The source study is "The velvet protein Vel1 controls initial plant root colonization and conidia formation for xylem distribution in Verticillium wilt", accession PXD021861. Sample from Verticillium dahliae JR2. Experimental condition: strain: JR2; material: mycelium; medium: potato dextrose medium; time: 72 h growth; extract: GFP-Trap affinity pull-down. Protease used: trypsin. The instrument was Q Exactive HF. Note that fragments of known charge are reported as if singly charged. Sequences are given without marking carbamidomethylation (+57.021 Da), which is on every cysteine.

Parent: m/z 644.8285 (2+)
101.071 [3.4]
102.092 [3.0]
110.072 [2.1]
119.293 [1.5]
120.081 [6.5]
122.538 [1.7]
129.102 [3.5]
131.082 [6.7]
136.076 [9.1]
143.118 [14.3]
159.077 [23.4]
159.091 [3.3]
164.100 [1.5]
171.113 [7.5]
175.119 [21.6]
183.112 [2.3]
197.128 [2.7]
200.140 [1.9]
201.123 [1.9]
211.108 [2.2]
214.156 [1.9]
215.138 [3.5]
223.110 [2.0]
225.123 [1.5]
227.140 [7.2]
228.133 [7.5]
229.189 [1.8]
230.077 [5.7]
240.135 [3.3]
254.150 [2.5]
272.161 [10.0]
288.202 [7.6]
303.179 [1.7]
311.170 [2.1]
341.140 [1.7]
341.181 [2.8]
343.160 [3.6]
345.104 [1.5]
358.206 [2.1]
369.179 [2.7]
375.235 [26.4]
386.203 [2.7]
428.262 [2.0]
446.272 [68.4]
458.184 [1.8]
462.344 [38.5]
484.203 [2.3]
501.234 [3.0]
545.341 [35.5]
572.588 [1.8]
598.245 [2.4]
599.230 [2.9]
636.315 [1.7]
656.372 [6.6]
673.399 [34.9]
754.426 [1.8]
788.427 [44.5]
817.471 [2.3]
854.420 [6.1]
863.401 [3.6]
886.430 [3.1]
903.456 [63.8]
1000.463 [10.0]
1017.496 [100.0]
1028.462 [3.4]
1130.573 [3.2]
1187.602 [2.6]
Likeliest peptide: TGLNDDQVASLR
Certainty: 99%
Modified residues: none | Theoretical neutral mass: 1287.6419 Da | Cleavages seen: 11 of 11 | Observed mass: 1287.642 Da | Stretches of unproven order: none
Peaks accounted for:
175.119 → y1
288.202 → y2
375.235 → y3
446.272 → y4
545.341 → y5
673.399 → y6
788.427 → y7
903.456 → y8
1017.496 → y9
1130.573 → y10
1187.602 → y11
159.077 → b2
272.161 → b3
386.203 → b4
501.234 → b5
358.206 → y3-NH3
428.262 → y4-H2O
656.372 → y6-NH3
886.430 → y8-NH3
1000.463 → y9-NH3
254.150 → b3-H2O
369.179 → b4-NH3
484.203 → b5-NH3
598.245 → b6-H2O
599.230 → b6-NH3
131.082 → a2
636.315 → prec-NH3++
143.118 → internal-GL-CO
171.113 → internal-GL
183.112 → internal-SL-H2O
200.140 → internal-LN-CO
201.123 → internal-SL
228.133 → internal-LN
230.077 → internal-ND
343.160 → internal-LND
345.104 → internal-NDD
101.071 → imm. Q